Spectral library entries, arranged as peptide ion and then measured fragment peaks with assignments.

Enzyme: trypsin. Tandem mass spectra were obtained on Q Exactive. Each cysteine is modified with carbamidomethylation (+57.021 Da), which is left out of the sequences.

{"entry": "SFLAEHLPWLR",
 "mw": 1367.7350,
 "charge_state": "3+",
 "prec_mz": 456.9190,
 "mz": [110.072, 120.081, 129.102, 130.065, 130.086, 136.076, 138.066, 143.118, 144.081, 147.112, 156.077, 157.134, 158.093, 159.092, 162.091, 173.092, 175.119, 178.134, 185.129, 201.087, 201.123, 206.128, 207.113, 221.103, 223.156, 233.165, 235.108, 239.114, 249.098, 251.150, 256.144, 261.160, 267.109, 271.177, 284.139, 288.203, 320.135, 333.189, 338.146, 362.183, 366.141, 380.193, 397.224, 411.244, 423.235, 438.341, 451.230, 474.282, 536.318, 554.310, 564.316, 571.335, 684.419, 821.480, 950.522, 1021.558, 1308.106],
 "rel_int": [22, 35, 3, 2, 1, 4, 1, 1, 7, 2, 2, 7, 3, 2, 12, 1, 14, 2, 7, 2, 1, 1, 100, 3, 8, 3, 13, 1, 7, 10, 2, 1, 10, 1, 4, 3, 3, 1, 13, 2, 2, 4, 1, 1, 5, 6, 10, 3, 4, 4, 4, 61, 16, 6, 4, 2, 2],
 "ann": ["imm. H", "imm. F", "", "", "", "", "", "", "", "", "", "int(LA-CO)", "y1-NH3", "imm. W", "", "int(AE-CO)", "y1", "", "int(LA)", "int(AE)", "", "", "a2", "", "int(HL-CO)", "int(FL-CO)", "b2", "int(EH-CO)", "int(EH-H2O)", "int(HL)", "int(PW-CO)", "int(FL)", "int(EH)", "y2-NH3", "int(PW)", "y2", "int(AEH-H2O)", "", "int(AEH)", "int(EHL-H2O)", "", "int(EHL)", "int(LPW)", "y6++", "", "", "int(LAEH)", "y3", "", "y4-NH3", "", "y4", "y5", "y6", "y7", "y8", ""]}
Reliability: 0.99